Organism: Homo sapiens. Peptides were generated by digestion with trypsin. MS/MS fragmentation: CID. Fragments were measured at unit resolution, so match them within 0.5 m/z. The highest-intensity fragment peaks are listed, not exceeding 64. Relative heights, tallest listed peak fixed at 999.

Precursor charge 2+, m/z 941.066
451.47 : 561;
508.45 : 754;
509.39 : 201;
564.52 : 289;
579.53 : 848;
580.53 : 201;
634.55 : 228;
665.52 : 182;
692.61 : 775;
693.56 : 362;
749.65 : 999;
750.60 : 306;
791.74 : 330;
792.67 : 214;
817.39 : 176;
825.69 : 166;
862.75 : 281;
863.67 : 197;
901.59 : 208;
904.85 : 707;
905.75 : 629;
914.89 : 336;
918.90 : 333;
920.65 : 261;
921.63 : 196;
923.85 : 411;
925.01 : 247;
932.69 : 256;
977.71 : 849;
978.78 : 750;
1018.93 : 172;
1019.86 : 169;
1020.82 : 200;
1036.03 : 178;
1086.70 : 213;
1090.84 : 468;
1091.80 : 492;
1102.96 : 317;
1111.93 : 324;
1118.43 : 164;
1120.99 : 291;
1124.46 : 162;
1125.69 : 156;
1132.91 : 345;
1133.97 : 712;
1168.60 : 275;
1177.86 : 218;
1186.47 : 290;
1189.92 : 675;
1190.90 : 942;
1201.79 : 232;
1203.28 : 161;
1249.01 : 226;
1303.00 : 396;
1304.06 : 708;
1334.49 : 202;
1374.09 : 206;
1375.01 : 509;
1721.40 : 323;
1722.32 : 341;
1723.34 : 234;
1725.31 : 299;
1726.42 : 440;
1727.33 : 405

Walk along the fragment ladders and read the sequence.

Precursor: m/z 941.066; charge: 2+; neutral mass: 1880.117 Da.

y series from the C-terminal end, starting value H2O + H+ (19.018):
y1 451.47: +432.45 = K(+304.21)
y2 508.45: +56.98 = G
y3 579.53: +71.08 = A
y4 692.61: +113.08 = L/I
y5 791.74: +99.13 = V
y6 904.85: +113.11 = L/I
y8 1132.91: +228.06 = maybe D + L/I, or E + V, or M + P, or N + N; order not shown
Final y -> MH+: 748.21 = unidentified residues

The b ladder begins at 1.007 (a proton) and is read from the N-terminus:
b(n) 634.55: +633.54 = unidentified residues
b(n) 749.65: +115.10 = D
b(n) 862.75: +113.10 = L/I
b(n) 977.71: +114.96 = D
b(n) 1090.84: +113.13 = L/I
b(n) 1189.92: +99.08 = V
b(n) 1303.00: +113.08 = L/I
b(n) 1374.09: +71.09 = A
The gap from the last b ion to the whole peptide (MH+, less water) is 489.02, which corresponds to maybe G + K(+304.21); order not shown

These steps get as far as [633.54 Da]DLDLVLAGK(tmtpro), leaving the gaps open. L stands for leucine or isoleucine, which have the same mass.

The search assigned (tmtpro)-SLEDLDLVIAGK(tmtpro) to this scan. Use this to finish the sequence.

633.54 = (tmtpro)-SLE (calculated 633.366)
Its calculated mass is 1880.112 Da, and the precursor gives 1880.117.

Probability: 99%
Identified fragments:
mz,ion
451.47,y1
508.45,y2
509.39,y2+i
579.53,y3
580.53,y3+i
634.55,b3
692.61,y4
693.56,y4+i
749.65,b4
750.60,b4+i
791.74,y5
792.67,y5+i
862.75,b5
863.67,b5+i
904.85,y6
977.71,b6
1090.84,b7
1132.91,y8
1189.92,b8
1303.00,b9
1374.09,b10